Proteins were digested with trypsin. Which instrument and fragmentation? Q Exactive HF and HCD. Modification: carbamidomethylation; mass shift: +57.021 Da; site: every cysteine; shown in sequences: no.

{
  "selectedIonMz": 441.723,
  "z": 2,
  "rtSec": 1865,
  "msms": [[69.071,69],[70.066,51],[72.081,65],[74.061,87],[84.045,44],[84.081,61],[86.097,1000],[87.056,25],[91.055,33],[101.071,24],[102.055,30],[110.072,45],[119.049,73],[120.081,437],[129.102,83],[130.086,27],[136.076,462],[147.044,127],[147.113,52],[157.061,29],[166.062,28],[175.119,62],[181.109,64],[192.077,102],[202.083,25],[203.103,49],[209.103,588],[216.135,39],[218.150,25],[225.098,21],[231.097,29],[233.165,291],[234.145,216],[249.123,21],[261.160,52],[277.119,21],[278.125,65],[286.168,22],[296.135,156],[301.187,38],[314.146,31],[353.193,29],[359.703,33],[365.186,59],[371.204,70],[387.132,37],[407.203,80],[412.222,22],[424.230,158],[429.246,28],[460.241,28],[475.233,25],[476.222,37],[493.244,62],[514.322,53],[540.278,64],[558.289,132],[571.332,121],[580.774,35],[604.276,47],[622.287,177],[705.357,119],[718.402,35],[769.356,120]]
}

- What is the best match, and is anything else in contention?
  IFEQM(ox)AK (0.99)

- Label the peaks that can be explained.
  147.113 (y1+), 218.150 (y2+), 365.186 (y3+), 493.244 (y4+), 622.287 (y5+), 769.356 (y6+), 261.160 (b2+), 129.102 (y1-H2O+), 130.086 (y1-NH3+), 301.187 (y3-CH4SO+), 429.246 (y4-CH4SO+), 475.233 (y4-H2O+), 476.222 (y4-NH3+), 558.289 (y5-CH4SO+), 604.276 (y5-H2O+), 705.357 (y6-CH4SO+), 233.165 (a2+), 84.045 (immonium E-H2O), 84.081 (immonium K-NH3), 86.097 (immonium L/I), 101.071 (immonium Q), 102.055 (immonium E), 120.081 (immonium F)

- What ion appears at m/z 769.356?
  Peak at m/z 769.356, assigned y6+: the last 6 residues (FEQMAK), charge 1+.

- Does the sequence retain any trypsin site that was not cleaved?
  Zero missed sites.

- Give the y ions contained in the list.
  y1, y2, y3, y4, y5 and y6.